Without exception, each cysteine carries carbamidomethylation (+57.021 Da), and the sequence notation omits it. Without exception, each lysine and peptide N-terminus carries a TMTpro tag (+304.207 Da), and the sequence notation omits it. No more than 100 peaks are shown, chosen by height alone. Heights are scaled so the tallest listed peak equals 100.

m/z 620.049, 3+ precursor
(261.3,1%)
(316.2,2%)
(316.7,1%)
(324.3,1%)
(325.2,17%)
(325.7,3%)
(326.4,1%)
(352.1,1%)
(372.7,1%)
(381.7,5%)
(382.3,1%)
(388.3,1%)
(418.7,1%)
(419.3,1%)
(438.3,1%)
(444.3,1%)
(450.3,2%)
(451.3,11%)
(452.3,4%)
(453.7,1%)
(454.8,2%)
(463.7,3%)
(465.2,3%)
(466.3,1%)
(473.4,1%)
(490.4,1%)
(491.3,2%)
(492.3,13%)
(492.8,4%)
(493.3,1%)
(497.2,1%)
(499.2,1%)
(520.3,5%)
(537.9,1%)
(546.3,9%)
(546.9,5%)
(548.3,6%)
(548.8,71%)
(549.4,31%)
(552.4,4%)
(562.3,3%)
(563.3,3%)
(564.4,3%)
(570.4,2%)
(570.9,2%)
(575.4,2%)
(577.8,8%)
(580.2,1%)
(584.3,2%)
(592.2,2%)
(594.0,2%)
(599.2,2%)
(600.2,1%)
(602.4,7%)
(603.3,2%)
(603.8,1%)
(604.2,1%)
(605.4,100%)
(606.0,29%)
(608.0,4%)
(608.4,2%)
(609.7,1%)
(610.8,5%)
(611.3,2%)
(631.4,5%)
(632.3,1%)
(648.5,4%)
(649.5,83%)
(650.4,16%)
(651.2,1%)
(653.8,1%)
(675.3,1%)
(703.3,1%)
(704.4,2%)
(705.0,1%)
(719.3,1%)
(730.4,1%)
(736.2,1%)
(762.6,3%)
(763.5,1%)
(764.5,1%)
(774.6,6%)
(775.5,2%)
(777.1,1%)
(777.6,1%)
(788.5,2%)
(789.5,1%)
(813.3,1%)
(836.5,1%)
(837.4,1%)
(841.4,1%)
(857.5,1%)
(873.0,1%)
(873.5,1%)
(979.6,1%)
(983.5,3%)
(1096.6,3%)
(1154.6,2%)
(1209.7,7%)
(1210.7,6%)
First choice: GVFVEFLLPTK (prob. 0.99)
Molecular formula: C78[13C]14H146N14[15N]4O21
Share of listed intensity explained: 63%
Bond coverage: 6 of 10
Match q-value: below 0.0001
Source protein: Sensor histidine kinase (KY5_6663, A0A291QIZ8)
Location: 351-361
Taxon: Streptomyces formicae
Residues whose order the peaks leave open: G1-F3, V4-F6
Peaks accounted for: 605.4 b8²⁺; 649.5 y3; 548.8 b7²⁺; 325.2 y3²⁺; 650.4 y3 iso1; 492.3 b6²⁺; 451.3 y1; 1209.7 b8; 1210.7 b8 iso1; 631.4 y3-H2O; 381.7 y4²⁺; 552.4 y2; 452.3 y1 iso1; 762.6 y4; 1096.6 b7; 983.5 b6; 704.4 b10²⁺; 608.4 b3; 632.3 y3-H2O iso1; 763.5 y4 iso1

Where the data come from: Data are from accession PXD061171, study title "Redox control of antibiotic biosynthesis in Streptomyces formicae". Sample species: Streptomyces formicae. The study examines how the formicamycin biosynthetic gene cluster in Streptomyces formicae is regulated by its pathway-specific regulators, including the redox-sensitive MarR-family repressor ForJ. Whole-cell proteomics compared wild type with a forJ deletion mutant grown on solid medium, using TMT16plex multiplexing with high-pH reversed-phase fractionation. The sample: material: whole-cell biomass; medium: SFM agar; time: 5 days growth. Cleavage enzyme: trypsin. Instrument used: Orbitrap Eclipse. Fragmentation used: CID. Expect fragment mass errors of up to 0.5 m/z.